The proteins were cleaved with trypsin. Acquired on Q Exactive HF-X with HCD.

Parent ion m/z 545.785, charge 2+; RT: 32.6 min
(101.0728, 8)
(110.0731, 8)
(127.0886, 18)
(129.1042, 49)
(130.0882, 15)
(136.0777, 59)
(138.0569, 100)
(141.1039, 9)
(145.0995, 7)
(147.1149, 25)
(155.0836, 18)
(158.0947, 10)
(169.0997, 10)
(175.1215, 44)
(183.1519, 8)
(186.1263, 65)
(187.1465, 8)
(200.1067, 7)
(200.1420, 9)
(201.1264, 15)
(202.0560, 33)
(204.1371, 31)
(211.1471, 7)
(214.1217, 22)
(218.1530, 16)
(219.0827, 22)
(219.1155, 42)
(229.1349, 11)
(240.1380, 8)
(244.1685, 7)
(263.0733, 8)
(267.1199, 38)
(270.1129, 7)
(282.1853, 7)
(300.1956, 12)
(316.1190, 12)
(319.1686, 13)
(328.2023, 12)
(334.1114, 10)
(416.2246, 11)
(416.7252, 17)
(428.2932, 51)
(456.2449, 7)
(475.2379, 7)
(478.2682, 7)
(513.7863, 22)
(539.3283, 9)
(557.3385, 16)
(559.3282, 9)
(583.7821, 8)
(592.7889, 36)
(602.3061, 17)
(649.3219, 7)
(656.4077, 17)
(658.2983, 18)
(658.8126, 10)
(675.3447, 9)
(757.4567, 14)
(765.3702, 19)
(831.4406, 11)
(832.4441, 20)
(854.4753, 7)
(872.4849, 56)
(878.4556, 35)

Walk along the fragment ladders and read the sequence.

From precursor m/z 545.785 and charge 2+, the neutral mass comes to 1089.555 Da.

Series: y; read from: C-terminus; start: water plus a proton (19.018):
y1 147.1149: +128.0971 = K
y2 218.1530: +71.0381 = A
y4 428.2932: +210.1402 = possibly L/I + P (order not shown)
y5 557.3385: +129.0453 = E
y6 656.4077: +99.0692 = V
y7 757.4567: +101.0490 = T
y8 872.4849: +115.0282 = D
Difference between MH+ and the last y ion: 218.08 = possibly A + M(+15.99), or M + S (order not shown)

b series from the N-terminal end, starting value H+ (1.007):
b2 219.0827: +218.0754 = possibly A + M(+15.99), or M + S (order not shown)
b3 334.1114: +115.0287 = D

Combined: [218.0754 Da]DTVE[210.1402 Da]AK. These steps give only the mass of each gap.

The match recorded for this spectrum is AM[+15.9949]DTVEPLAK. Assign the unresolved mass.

Gap 218.0754 -> AM[+15.9949] (218.073)
Gap 210.1402 -> PL (210.137)
Peptide mass: 1089.538 Da (calculated).

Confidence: high, 99%
Peak identities:
| m/z | ion |
|---|---|
| 147.1149 | y1+ |
| 218.1530 | y2+ |
| 428.2932 | y4+ |
| 557.3385 | y5+ |
| 656.4077 | y6+ |
| 757.4567 | y7+ |
| 872.4849 | y8+ |
| 219.0827 | b2+ |
| 334.1114 | b3+ |
| 129.1042 | y1-H2O+ |
| 130.0882 | y1-NH3+ |
| 200.1420 | y2-H2O+ |
| 201.1264 | y2-NH3+ |
| 539.3283 | y5-H2O+ |
| 854.4753 | y8-H2O+ |
| 155.0836 | b2-CH4SO+ |
| 270.1129 | b3-CH4SO+ |
| 513.7863 | parent-CH4SO++ |
| 282.1853 | PLA internal |